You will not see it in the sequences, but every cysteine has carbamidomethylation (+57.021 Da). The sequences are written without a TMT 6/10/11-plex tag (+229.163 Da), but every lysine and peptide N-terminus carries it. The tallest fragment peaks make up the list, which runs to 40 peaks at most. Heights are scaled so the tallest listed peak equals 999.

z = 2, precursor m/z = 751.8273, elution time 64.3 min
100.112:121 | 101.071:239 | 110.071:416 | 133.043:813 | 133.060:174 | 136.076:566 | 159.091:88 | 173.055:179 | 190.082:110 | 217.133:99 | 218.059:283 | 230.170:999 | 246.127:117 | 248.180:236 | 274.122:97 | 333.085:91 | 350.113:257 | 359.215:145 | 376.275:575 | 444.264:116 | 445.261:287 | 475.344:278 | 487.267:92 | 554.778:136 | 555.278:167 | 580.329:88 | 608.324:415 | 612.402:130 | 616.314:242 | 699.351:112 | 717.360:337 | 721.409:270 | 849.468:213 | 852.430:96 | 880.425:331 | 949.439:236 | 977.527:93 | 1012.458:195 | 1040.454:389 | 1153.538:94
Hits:
1. EQETYCICGN (prob. 99%)
PTMs: only the fixed ones
Molecular formula: C58[13C]4H96N15[15N]O23S2
Error: +1.3 ppm
Bonds covered: 9 of 9
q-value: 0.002
Protein match: Alpha-2-macroglobulin (A2M, Q7SIH1)
Peptide ends: one end was not made by the enzyme
Order not fixed by the main ion series: none
Explained peaks: y_1 133.060, y_2 190.082, y_3 350.113, b_1 359.215, b_2 487.267, b_3 616.314, b_4 717.360, b_5 880.425, b_6 1040.454, b_7 1153.538, y_2-17 173.055, y_3-17 333.085, b_4-18 699.351, a_5 852.430, a_6 1012.458, imm. Q 101.071, imm. C(cam) 133.043, imm. Y 136.076, cleaved tag 230.170

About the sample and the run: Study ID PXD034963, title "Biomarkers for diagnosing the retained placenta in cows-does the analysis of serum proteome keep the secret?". The sample analysed here came from Bos taurus. Recorded for this sample: material: serum; time: 12-24 h after calving; mixed groups: retained placenta and physiologic puerperium samples plus pooled internal standard. The proteins underwent trypsin digestion. Data acquired on Q Exactive.